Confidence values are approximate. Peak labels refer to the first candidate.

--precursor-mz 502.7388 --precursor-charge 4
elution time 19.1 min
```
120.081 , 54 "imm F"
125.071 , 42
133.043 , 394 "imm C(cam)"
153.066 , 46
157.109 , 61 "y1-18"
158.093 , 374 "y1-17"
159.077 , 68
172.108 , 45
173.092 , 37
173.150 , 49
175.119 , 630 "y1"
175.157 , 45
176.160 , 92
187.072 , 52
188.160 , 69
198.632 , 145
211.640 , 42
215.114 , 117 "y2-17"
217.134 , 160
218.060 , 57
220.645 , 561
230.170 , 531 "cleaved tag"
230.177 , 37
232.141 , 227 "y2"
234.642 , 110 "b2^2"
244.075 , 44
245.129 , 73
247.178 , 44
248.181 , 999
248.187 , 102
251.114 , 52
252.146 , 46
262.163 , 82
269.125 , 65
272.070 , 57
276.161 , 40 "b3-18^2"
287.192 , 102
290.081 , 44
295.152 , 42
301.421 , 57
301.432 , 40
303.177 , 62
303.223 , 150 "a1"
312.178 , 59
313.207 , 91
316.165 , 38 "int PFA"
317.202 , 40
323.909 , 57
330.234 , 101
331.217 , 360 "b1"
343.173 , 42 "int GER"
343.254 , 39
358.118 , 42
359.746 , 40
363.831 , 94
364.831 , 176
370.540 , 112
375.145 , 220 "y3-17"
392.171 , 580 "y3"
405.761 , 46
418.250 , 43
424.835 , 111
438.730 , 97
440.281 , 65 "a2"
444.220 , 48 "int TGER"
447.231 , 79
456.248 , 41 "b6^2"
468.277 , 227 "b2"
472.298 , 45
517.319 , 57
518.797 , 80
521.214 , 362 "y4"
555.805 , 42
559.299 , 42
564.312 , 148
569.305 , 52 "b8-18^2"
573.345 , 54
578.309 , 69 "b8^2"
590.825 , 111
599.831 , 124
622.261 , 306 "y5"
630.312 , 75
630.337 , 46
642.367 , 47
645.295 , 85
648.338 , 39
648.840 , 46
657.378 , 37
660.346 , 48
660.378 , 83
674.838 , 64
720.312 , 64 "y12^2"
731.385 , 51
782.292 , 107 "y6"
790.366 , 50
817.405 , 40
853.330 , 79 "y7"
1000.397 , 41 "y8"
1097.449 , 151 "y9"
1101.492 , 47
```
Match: (+229.16)-THTGERPFAC(+57.02)TEC(+57.02)GR
Match probability: 0.99
PTMs: a TMT 6/10/11-plex tag on the N-terminus, carbamidomethylation on C10 and carbamidomethylation on C13; Formula: C79[13C]4H131N26[15N]O27S2; Theoretical neutral mass: 2006.9254 Da; Error: +0.4 ppm; Matched intensity: 47%; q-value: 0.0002; Protein: Zinc finger protein 771 (Znf771, Q8BJ90); Order not shown by the fragments: G4-R6

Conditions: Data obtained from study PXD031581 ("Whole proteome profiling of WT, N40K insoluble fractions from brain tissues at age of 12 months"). Source organism: Mus musculus. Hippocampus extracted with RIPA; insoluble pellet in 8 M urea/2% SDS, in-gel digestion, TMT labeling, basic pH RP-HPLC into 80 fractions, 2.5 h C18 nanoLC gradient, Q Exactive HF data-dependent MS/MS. Experimental condition: run type: fraction series; material: hippocampus; time: 12 months of age; extract: RIPA-insoluble fraction (8 M urea, 2% SDS); tmt mix: wild type and N40K transgenic; fraction: 30. Digestion: trypsin. Recorded with HCD fragmentation (instrument: Q Exactive HF).